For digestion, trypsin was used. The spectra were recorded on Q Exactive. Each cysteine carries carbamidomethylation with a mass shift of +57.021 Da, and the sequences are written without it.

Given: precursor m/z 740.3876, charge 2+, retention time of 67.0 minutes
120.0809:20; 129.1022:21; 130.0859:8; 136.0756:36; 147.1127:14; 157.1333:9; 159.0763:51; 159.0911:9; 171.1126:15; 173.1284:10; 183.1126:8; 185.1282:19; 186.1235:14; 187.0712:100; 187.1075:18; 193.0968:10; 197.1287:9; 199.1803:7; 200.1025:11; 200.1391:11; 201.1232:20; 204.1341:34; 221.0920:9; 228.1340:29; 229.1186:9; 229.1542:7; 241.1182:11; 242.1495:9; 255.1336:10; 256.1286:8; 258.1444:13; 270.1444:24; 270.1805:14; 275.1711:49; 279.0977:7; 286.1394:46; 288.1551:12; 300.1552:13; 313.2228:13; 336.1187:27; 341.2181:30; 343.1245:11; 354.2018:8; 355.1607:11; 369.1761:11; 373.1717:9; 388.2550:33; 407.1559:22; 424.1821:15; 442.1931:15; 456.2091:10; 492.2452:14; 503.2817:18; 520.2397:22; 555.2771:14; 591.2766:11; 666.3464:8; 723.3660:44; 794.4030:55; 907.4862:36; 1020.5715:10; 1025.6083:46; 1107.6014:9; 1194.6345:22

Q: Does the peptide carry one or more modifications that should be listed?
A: No.

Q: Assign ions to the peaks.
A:
- y1, 147.1127
- y2, 204.1341
- y3, 275.1711
- y4, 388.2550
- y5, 503.2817
- y6, 666.3464
- y7, 723.3660
- y8, 794.4030
- y9, 907.4862
- y10, 1020.5715
- y11, 1107.6014
- y12, 1194.6345
- b2, 187.0712
- b3, 286.1394
- b4, 373.1717
- y1-18, 129.1022
- y1-17, 130.0859
- y2-18, 186.1235
- y2-17, 187.1075
- b4-18, 355.1607
- b5-18, 442.1931
- b6-18, 555.2771
- a2, 159.0763
- a3, 258.1444
- internal IA-28, 157.1333
- internal AV, 171.1126
- internal SL-28, 173.1284
- internal SL-18, 183.1126
- internal IA, 185.1282
- internal GY-28, 193.0968
- internal SL, 201.1232
- internal GY, 221.0920
- internal DL, 229.1186
- internal IAG, 242.1495
- internal SSL-18, 270.1444
- internal YD, 279.0977
- internal SSL, 288.1551
- internal DLA, 300.1552
- internal GYD, 336.1187
- internal AGYD, 407.1559
- immonium Y, 136.0756

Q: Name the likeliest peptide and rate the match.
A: DAVSSLIAGYDLAGK (very high, 99%)

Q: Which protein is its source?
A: Allophycocyanin, beta subunit (apcF, O50209), residues 3 to 17.

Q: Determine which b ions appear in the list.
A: b2, b3 and b4.